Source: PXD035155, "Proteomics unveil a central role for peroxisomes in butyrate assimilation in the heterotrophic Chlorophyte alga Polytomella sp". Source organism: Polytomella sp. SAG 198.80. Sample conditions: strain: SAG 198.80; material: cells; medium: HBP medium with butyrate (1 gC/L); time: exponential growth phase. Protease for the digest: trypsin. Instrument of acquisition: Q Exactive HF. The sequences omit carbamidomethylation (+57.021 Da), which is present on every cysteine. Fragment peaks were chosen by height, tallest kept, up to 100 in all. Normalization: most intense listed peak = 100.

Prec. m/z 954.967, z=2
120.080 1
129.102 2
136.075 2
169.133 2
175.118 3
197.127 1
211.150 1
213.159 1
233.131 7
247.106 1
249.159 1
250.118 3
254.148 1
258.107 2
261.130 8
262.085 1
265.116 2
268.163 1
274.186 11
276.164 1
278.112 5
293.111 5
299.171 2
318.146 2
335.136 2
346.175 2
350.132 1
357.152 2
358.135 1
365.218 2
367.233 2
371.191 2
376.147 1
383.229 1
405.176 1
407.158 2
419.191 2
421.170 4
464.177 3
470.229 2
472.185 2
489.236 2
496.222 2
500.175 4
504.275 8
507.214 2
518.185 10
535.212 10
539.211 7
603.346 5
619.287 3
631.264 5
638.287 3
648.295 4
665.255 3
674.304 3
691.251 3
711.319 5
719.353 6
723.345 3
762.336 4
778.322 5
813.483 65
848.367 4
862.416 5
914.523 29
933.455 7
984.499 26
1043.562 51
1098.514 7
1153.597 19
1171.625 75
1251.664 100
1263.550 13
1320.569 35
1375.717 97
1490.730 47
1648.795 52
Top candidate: M(ox)IGTDGFQETPIVEVTR - 99%
Formula: C82H133N21O29S | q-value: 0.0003 | Protein match: Acetolactate synthase (PPAR00522_LOCUS22260, A0A7S0YXN6) | Precursor neutral mass: 1907.919 Da
Identified fragments: y12 (1375.717), y10 (1171.625), y7 (813.483), y15 (1648.795), y9 (1043.562), y13 (1490.730), y8 (914.523), y10-H2O (1153.597), y4 (504.275), b2 (261.130), a2 (233.131), y5 (603.346), b8-H2O (848.367), TDGF internal (421.170), y1 (175.118), QE internal (258.107), b3 (318.146), b4 (419.191), b3-CH4SO (254.148), IV internal (213.159), FQE internal (405.176), y2 (276.164), imm(F) (120.080), b2-CH4SO (197.127)